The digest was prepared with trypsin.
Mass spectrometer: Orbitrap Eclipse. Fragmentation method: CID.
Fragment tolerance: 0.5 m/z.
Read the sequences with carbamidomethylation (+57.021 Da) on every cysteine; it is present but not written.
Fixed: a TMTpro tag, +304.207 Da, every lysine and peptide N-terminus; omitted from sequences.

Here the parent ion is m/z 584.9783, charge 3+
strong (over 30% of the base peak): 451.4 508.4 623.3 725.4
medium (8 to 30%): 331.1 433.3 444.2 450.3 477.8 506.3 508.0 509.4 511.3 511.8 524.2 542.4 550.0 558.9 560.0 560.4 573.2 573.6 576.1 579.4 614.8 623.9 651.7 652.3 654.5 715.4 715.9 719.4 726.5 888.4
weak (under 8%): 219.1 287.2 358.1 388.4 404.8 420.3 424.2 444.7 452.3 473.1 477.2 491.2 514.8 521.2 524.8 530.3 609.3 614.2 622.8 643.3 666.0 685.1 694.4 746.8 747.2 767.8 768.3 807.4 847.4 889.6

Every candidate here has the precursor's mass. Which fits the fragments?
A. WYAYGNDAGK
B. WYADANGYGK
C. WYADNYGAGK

A; WYAYGNDAGK. The matched b and y ions number 12 for A, 7 for B and 8 for C.

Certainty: 0.99
Peak identities: 451.4 y1, 508.4 y2, 579.4 y3, 694.4 y4, 404.8 y5^2, 514.8 y7^2, 654.5 b2, 725.4 b3, 888.4 b4, 530.3 b6^2, 623.3 b8^2, 847.4 y6-H2O, 521.2 b6-H2O^2, 433.3 y6^2 or y1-H2O, 452.3 y1 13C, 509.4 y2 13C, 889.6 b4 13C